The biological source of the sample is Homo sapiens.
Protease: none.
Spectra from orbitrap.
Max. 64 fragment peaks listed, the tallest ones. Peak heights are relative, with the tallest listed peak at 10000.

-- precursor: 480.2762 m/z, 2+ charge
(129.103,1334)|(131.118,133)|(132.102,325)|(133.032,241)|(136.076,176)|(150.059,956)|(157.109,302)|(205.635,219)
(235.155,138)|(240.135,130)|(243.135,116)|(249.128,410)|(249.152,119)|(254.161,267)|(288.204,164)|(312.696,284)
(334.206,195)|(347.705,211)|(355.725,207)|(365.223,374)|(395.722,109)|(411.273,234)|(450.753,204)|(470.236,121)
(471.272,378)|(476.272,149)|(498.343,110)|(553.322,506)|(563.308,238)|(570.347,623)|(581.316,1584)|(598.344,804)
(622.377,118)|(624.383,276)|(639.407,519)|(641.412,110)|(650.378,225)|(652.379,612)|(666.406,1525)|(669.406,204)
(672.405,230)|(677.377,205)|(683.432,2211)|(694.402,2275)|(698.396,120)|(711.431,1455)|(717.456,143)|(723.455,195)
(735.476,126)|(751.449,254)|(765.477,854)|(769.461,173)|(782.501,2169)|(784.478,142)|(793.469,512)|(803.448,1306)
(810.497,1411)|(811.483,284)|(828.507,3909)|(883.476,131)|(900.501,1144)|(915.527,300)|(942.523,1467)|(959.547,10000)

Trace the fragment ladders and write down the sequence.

The precursor appears at m/z 480.2762 with charge 2+; its neutral mass is 958.538 Da.

y ladder from the C-terminus, baseline water + proton = 19.018:
y1 150.059: +131.041 = M
y2 249.128: +99.069 = V
y 803.448: +554.320 = a stretch of undetermined residues
Gap from the last y ion to MH+: 156.10 = R

With a proton (1.007) as the starting point, the b ladder from the N-terminus reads:
b2 254.161: +253.154 = tentatively P + R, order unknown
b 598.344: +344.183 = a stretch of undetermined residues
b 711.431: +113.087 = L/I
b 810.497: +99.066 = V
End of the b ladder to MH+ - H2O: 131.04 = M

Between the cleavages of b 254.161 and y 803.448, by the precursor mass: 97.06 = P

Putting the steps together: RP(344.183 Da)LVM. This is not a full sequence. L is written for L/I.

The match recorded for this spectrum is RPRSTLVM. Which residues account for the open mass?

- RST: calculated 344.181, observed 344.183
Its calculated mass is 958.538 Da, and the precursor gives 958.538.

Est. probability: 99%
Fragment assignments: 150.059 (y1), 249.128 (y2), 249.152 (b4 2+), 254.161 (b2), 347.705 (b6-NH3 2+), 471.272 (precursor-H2O 2+), 570.347 (a5), 581.316 (b5-NH3), 598.344 (b5), 683.432 (a6), 694.402 (b6-NH3), 711.431 (b6), 782.501 (a7), 793.469 (b7-NH3), 803.448 (y7), 810.497 (b7), 959.547 (precursor)